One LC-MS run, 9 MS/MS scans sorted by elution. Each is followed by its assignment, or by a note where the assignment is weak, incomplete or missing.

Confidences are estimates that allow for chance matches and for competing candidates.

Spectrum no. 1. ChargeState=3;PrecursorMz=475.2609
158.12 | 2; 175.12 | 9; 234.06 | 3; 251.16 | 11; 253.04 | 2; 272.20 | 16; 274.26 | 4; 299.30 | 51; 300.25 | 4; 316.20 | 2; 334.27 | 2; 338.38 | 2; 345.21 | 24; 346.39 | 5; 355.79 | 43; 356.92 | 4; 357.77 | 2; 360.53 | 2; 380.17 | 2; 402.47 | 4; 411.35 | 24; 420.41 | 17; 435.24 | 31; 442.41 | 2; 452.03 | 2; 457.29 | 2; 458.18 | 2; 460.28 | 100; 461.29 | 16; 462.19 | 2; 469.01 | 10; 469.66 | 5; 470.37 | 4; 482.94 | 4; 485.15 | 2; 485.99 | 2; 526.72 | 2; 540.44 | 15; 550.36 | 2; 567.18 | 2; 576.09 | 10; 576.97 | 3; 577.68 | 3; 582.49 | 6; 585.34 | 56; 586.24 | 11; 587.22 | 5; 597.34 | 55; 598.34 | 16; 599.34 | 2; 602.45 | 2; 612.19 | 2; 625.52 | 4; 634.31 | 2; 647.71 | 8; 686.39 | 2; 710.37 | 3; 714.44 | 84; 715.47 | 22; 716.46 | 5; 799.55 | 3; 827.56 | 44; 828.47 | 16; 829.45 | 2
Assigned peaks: 175.12 y1, 274.26 y2, 345.21 y3, 460.28 y4, 597.34 y5, 299.30 y5^2+, 710.37 y6, 355.79 y6^2+, 420.41 y7^2+, 634.31 y11^2+, 470.37 b4, 585.34 b5, 714.44 b6, 827.56 b7, 482.94 b8^2+, 540.44 b9^2+, 576.09 b10^2+, 158.12 y1-17, 411.35 y7-18^2+ or b11-18^3+, 461.29 y4 13C, 586.24 b5 13C, 598.34 y5 13C, 715.47 b6 13C, 828.47 b7 13C
ID: RISIDELHDAVR - 0.99

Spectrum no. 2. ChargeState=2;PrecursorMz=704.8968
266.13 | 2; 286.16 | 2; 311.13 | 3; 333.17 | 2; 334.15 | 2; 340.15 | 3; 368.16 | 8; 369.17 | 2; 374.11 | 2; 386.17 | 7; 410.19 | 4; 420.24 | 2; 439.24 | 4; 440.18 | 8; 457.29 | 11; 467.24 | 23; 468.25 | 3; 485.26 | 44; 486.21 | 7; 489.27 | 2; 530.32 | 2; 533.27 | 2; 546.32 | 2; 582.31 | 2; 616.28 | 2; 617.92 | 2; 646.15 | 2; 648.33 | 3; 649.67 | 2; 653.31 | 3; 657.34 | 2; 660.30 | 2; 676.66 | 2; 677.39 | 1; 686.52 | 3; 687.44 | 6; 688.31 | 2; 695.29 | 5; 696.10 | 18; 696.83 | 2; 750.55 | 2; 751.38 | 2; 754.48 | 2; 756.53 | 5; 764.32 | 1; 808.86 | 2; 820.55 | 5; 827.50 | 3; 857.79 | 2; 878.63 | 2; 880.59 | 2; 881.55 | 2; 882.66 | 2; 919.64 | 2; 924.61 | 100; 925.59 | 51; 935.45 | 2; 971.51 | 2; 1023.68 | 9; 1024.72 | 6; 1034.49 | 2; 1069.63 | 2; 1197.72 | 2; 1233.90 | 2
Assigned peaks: 546.32 y6, 756.53 y8, 827.50 y9, 924.61 y10, 1023.68 y11, 386.17 b5, 485.26 b6, 653.31 b8, 368.16 b5-18, 467.24 b6-18, 457.29 a6 or y5-18, 696.10 precursor-18^2+, 486.21 b6 13C, 925.59 y10 13C, 1024.72 y11 13C
ID: AGAGEVPAPLAGTVAK - 0.90

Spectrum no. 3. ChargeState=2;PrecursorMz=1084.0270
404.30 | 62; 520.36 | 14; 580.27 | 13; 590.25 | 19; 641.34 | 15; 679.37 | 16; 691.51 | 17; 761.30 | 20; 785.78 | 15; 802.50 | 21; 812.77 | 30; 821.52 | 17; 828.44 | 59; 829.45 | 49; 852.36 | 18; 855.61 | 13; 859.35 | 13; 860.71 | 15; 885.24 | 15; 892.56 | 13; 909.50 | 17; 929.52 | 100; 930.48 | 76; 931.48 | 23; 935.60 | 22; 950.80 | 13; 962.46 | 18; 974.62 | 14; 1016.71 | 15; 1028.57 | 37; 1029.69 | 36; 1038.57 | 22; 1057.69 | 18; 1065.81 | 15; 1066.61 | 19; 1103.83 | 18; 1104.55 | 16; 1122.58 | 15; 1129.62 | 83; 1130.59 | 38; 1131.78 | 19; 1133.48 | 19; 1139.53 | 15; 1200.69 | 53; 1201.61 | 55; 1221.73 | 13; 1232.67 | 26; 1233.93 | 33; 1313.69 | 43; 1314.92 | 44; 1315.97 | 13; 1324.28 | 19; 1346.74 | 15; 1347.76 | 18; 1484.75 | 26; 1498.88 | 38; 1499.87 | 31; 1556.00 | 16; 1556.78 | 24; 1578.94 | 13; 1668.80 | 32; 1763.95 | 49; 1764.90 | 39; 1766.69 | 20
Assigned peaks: 404.30 y4, 590.25 y6, 691.51 y7, 828.44 y8, 929.52 y9, 1028.57 y10, 1129.62 y11, 1200.69 y12, 1313.69 y13, 1498.88 y15, 1038.57 b10, 1139.53 b11, 1763.95 b17, 580.27 b5-18, 1122.58 b11-17, 1221.73 b12-17, 641.34 a6, 930.48 y9 13C, 1130.59 y11 13C, 1499.87 y15 13C, 1764.90 b17 13C
ID: FTYDAAGQLATVTHTADGATR - 0.99

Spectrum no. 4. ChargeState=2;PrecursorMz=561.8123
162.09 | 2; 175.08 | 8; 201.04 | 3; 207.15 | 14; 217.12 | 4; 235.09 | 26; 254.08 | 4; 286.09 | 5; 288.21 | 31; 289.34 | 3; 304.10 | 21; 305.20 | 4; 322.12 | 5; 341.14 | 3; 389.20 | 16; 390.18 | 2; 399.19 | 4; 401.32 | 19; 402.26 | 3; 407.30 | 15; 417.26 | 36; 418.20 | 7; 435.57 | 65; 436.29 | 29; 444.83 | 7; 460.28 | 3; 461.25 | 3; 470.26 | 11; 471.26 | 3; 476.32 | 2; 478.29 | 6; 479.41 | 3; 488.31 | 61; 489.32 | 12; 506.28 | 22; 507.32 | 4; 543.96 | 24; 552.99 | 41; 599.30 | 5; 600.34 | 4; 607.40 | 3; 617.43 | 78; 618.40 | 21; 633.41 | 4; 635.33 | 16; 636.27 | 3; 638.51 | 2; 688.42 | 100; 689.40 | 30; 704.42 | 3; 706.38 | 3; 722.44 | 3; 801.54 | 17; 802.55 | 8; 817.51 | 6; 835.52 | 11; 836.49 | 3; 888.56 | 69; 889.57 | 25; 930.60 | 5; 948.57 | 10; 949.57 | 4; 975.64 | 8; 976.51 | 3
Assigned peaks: 175.08 y1, 288.21 y2, 401.32 y3, 488.31 y4, 617.43 y5, 688.42 y6, 801.54 y7, 888.56 y8, 444.83 y8^2+, 975.64 y9, 235.09 b2, 322.12 b3, 506.28 b5, 635.33 b6, 722.44 b7, 835.52 b8, 948.57 b9, 470.26 y4-18, 599.30 y5-18, 217.12 b2-18, 304.10 b3-18, 417.26 b4-18, 704.42 b7-18, 817.51 b8-18, 930.60 b9-18, 207.15 a2, 407.30 a4, 478.29 a5, 552.99 precursor-18^2+, 402.26 y3 13C, 418.20 b4-18 13C, 489.32 y4 13C, 507.32 b5 13C, 618.40 y5 13C, 636.27 b6 13C, 689.40 y6 13C, 802.55 y7 13C, 836.49 b8 13C, 889.57 y8 13C, 949.57 b9 13C, 976.51 y9 13C
ID: FSSLAESLLR - 0.99

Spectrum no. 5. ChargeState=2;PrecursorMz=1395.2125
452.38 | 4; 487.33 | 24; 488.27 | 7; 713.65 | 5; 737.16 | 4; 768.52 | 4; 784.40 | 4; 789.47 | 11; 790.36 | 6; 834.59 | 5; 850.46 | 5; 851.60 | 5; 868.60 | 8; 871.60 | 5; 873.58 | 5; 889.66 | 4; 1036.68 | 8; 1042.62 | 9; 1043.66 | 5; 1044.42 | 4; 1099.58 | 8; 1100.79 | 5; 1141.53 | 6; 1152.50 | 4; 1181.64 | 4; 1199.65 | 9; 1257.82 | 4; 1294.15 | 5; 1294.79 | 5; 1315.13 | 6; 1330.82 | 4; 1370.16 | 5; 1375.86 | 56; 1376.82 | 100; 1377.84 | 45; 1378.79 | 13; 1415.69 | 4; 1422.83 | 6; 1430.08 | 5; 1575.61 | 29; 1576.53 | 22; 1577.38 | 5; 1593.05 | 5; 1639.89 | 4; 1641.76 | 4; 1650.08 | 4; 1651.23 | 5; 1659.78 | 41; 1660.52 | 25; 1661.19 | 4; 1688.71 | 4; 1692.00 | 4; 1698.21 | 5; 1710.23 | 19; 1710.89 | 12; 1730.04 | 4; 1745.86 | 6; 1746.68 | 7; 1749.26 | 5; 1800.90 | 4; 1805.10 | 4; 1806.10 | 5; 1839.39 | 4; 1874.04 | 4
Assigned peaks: 487.33 y4, 1042.62 y10, 1141.53 y11, 1375.86 y13, 1294.15 y25^2+, 871.60 b9, 1099.58 b11, 1805.10 b18, 1181.64 b12-17, 1730.04 b17-18, 488.27 y4 13C, 1043.66 y10 13C, 1806.10 b18 13C
ID: SDVLAQVASDLVTDPHVGIAQADSPQR - 0.90

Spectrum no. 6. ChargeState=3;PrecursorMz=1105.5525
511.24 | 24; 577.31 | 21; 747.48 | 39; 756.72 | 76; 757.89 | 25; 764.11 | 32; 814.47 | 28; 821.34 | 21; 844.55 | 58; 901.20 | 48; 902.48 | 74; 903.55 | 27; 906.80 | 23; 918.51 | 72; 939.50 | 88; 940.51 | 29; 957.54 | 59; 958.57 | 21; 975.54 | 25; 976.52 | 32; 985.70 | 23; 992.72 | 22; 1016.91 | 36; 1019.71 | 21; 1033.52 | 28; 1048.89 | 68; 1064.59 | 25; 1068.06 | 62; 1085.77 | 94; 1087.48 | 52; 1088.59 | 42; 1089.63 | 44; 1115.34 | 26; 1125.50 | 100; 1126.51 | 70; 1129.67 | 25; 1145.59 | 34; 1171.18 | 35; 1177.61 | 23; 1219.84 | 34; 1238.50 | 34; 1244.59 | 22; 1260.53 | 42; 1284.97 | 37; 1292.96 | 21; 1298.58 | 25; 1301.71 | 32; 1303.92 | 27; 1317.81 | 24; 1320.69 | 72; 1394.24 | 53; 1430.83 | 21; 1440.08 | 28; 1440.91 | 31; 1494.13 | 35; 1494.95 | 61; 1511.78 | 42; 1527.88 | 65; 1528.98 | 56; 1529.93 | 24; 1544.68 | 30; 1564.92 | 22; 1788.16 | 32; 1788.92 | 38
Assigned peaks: 821.34 y7, 918.51 y8, 1145.59 y10, 1260.53 y11, 1317.81 y12, 1430.83 y13, 1527.88 y14, 1048.89 y19^2+, 1284.97 y23^2+, 1494.13 y27^2+, 1544.68 y28^2+, 747.48 b7, 975.54 b9, 1219.84 b11, 1085.77 b20^2+, 511.24 b5-18, 957.54 b9-18, 958.57 b9-18 13C, 1528.98 y14 13C
ID: NLTAEFADLMLGYYGKPIGDLNPDIVEM(+15.99)AK - 0.80; alternatively NLTAEFADLM(+15.99)LGYYGKPIGDLNPDIVEMAK - 0.10

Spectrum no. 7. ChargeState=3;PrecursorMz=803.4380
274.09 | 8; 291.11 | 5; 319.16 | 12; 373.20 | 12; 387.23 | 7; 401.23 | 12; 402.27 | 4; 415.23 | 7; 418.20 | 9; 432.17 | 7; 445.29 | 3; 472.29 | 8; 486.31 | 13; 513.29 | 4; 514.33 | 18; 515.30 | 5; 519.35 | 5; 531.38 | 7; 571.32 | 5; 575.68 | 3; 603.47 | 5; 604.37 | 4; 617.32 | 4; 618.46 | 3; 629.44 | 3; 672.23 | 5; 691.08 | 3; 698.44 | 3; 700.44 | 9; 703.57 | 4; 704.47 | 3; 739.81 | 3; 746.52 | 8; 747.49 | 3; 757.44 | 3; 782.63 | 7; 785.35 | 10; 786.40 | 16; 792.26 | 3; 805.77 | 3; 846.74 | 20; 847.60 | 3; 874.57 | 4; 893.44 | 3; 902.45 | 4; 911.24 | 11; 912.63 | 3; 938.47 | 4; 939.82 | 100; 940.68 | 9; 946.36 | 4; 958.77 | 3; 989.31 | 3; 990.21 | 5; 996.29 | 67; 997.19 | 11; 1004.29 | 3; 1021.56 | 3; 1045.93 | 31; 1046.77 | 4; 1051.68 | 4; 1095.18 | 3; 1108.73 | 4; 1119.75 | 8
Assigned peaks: 445.29 y4, 782.63 y14^2+, 846.74 y16^2+, 911.24 y17^2+, 939.82 y18^2+, 996.29 y19^2+, 1045.93 y20^2+, 319.16 b3, 418.20 b4, 531.38 b5, 401.23 b4-17, 513.29 b5-18, 514.33 b5-17, 571.32 b6-17, 700.44 b7-17, 291.11 a3, 402.27 b4-17 13C
ID: NGFVLGEGAAILVLETLEHAQAR - 0.90

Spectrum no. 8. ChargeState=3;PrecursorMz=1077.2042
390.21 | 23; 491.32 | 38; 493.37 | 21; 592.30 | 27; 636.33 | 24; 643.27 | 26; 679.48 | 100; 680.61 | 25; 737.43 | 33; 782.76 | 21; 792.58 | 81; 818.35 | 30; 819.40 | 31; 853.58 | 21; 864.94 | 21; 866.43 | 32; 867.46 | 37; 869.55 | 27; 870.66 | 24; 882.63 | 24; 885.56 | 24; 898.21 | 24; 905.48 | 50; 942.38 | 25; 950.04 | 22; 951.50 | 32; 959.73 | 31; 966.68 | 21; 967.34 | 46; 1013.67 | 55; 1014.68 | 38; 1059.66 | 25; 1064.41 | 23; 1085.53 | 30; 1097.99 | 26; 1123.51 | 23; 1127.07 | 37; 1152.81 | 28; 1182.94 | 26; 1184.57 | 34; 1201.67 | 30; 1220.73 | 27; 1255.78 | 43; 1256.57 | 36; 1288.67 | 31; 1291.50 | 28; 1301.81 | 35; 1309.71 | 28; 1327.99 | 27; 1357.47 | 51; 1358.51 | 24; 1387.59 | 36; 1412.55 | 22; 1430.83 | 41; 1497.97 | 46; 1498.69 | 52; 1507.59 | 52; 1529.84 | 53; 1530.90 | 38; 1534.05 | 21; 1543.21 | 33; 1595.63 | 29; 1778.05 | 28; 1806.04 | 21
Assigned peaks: 390.21 y4, 491.32 y5, 592.30 y6, 679.48 y7, 792.58 y8, 905.48 y9, 1309.71 y13, 1201.67 b12, 1288.67 b13, 1430.83 b15, 1529.84 b16, 1806.04 b18, 1097.99 b22^2+, 1497.97 b30-18^2+, 680.61 y7 13C, 1530.90 b16 13C
ID: FEAGLLAQQADGSAAVYLDGDTMLLSTTTAAK - 0.90

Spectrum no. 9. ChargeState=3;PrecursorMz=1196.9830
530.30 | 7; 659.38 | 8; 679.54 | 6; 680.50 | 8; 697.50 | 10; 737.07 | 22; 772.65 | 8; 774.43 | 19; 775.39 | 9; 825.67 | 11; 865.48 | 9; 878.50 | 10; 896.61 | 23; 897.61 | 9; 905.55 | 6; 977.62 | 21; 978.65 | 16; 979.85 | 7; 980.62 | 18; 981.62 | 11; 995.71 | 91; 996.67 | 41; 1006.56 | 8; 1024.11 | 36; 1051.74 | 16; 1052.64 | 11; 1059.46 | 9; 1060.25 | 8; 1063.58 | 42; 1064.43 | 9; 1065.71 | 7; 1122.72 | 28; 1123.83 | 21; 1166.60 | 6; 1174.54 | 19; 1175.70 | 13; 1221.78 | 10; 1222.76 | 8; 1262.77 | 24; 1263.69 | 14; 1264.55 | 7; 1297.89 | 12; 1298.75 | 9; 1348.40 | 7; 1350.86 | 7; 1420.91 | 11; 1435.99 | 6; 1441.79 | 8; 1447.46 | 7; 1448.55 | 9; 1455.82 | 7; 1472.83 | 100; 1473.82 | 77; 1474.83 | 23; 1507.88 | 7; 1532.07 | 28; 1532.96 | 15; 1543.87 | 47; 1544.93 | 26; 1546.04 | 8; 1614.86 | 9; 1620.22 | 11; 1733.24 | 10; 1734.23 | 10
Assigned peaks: 530.30 y4, 659.38 y5, 774.43 y6, 905.55 y7, 1006.56 y8, 1063.58 y9, 1262.77 y11, 1472.83 y13, 737.07 y13^2+, 1543.87 y14, 772.65 y14^2+, 1614.86 y15, 1297.89 y25^2+, 1532.07 y30^2+, 697.50 b7, 825.67 b8, 896.61 b9, 995.71 b10, 1435.99 b14, 1733.24 b17, 1059.46 b22^2+, 1455.82 y13-17, 679.54 b7-18, 680.50 b7-17, 775.39 y6 13C, 897.61 b9 13C, 996.67 b10 13C, 1064.43 y9 13C, 1263.69 y11 13C, 1473.82 y13 13C, 1544.93 y14 13C, 1734.23 b17 13C
ID: LAQTLGIQAVPMLVAIIGGQAAPLAQGTMDENQLR - 0.99

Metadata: Source organism: Cutibacterium granulosum DSM 20700. Proteolysis: trypsin. Acquisition: CID on Orbitrap Fusion Lumos. Fragment tolerance: 0.5 m/z.